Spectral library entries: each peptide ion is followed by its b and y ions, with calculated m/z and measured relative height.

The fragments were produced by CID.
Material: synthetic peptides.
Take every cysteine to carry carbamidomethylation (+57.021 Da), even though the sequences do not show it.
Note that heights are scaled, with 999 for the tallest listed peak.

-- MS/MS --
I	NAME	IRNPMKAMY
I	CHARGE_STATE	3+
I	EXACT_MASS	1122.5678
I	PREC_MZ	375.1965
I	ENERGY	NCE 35
471.754  999 b8^2
182.081  402 y1
512.254  346 y4
384.159  144 y3
384.235  144 b3
612.329  90 b5
505.749  61 y8^2
241.148  45 b4^2
406.234  43 b7^2
270.192  42 b2
306.668  28 b5^2
643.294  25 y5
427.699  21 y7^2
481.288  14 b4
740.347  13 y6
740.424  13 b6
313.122  12 y2
192.621  4 b3^2
370.677  2 y6^2
370.715  2 b6^2
811.461  2 b7

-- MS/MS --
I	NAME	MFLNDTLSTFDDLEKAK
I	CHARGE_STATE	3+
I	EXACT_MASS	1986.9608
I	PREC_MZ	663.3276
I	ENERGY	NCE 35
855.433  999 y15^2
928.967  386 y16^2
798.891  141 y14^2
279.116  55 b2
741.870  49 y13^2
621.270  42 b5
684.356  36 y12^2
633.832  21 y11^2
588.372  20 y5
577.290  19 y10^2
392.200  18 b3
885.916  13 b15^2
818.425  13 y7
921.435  12 b16^2
703.398  11 y6
965.494  7 y8
475.287  7 y4
506.243  6 b4
483.251  5 y8^2
835.402  5 b7
722.318  5 b6
1153.573  5 y10
346.245  5 y3
1066.542  5 y9
409.716  3 y7^2
352.203  3 y6^2
294.689  2 y5^2
922.434  2 b8
1285.577  2 b11
1023.482  1 b9
1266.658  1 y11
218.150  1 y2
1170.550  1 b10
1400.604  1 b12
1367.705  1 y12
238.147  1 y4^2
1482.732  1 y13
1513.688  1 b13

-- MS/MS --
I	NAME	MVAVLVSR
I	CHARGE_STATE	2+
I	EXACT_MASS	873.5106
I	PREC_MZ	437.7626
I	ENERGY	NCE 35
644.409  999 y6
474.303  389 y4
231.116  356 b2
401.222  242 b4
361.219  194 y3
573.372  171 y5
302.153  143 b3
514.306  138 b5
262.151  76 y2
743.477  66 y7
613.374  59 b6
700.406  23 b7
175.119  19 y1
322.708  13 y6^2
372.242  6 y7^2

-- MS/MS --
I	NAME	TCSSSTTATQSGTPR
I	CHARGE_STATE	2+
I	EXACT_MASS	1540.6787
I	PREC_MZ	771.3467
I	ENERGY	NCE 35
746.379  999 y7
817.416  680 y8
918.464  665 y9
517.273  632 y5
1280.608  606 y13
1019.512  490 y10
645.331  401 y6
272.172  394 y2
1270.522  320 b13
1106.544  308 y11
430.241  244 y4
1193.576  241 y12
1025.420  181 b10
373.219  179 y3
262.086  147 b2
1112.452  113 b11
1169.474  102 b12
796.314  97 b8
725.277  86 b7
349.118  66 b3
897.362  64 b9
720.823  56 y14^2
436.150  52 b4
624.229  46 b6
640.807  40 y13^2
523.182  40 b5
1367.574  7 b14
597.291  5 y12^2
510.259  4 y10^2
409.212  2 y8^2
1440.638  1 y14